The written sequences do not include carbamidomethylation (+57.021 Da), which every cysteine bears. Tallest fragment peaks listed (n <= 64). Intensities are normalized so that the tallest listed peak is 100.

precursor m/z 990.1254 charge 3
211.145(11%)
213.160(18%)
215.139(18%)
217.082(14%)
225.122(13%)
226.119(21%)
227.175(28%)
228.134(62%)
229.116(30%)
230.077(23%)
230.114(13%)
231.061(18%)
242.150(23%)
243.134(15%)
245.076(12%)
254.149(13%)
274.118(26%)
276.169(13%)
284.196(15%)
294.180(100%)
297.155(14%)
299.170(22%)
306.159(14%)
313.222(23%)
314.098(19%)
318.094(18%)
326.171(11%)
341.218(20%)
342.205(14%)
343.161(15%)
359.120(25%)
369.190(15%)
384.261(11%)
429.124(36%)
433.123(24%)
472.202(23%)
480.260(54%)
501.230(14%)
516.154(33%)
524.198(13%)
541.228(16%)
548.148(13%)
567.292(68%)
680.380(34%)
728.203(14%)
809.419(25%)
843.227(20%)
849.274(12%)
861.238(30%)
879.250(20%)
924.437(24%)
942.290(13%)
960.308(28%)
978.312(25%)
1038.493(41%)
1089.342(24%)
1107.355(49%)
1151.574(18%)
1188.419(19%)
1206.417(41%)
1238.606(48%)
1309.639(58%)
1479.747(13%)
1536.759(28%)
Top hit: ESDDSDDDVEVILGGIASLNDELSWFK
Probability: 99%
Mods: none | Formula: C128H194N30O51 | Theoretical neutral mass: 2967.3509 Da | Intensity explained: 83% | Backbone bonds with an ion: 17 of 26
Fragment matches: 213.160 internal VI | 215.139 internal EL-CO | 217.082 b2+ | 225.122 internal EL-H2O | 227.175 internal IL | 228.134 internal LN | 229.116 internal VE | 230.077 internal ND | 231.061 internal DD | 242.150 internal GIA | 243.134 internal EL | 245.076 internal DE | 274.118 internal SW | 276.169 y2-H2O+ | 284.196 internal ILG | 294.180 y2+ | 299.170 internal GGIA | 314.098 b3-H2O+ | 318.094 internal SDD | 341.218 internal ILGG | 343.161 internal LND | 359.120 internal NDE | 429.124 b4-H2O+ | 433.123 internal DDSD | 472.202 internal LNDE | 480.260 y3+ | 516.154 b5-H2O+ | 567.292 y4+ | 680.380 y5+ | 809.419 y6+ | 861.238 b8-H2O+ | 879.250 b8+ | 924.437 y7+ | 960.308 b9-H2O+ | 978.312 b9+ | 1038.493 y8+ | 1089.342 b10-H2O+ | 1107.355 b10+ | 1151.574 y9+ | 1188.419 b11-H2O+ | 1206.417 b11+ | 1238.606 y10+ | 1309.639 y11+ | 1479.747 y13+ | 1536.759 y14+

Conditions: Digestion: trypsin. Fragmentation used: HCD.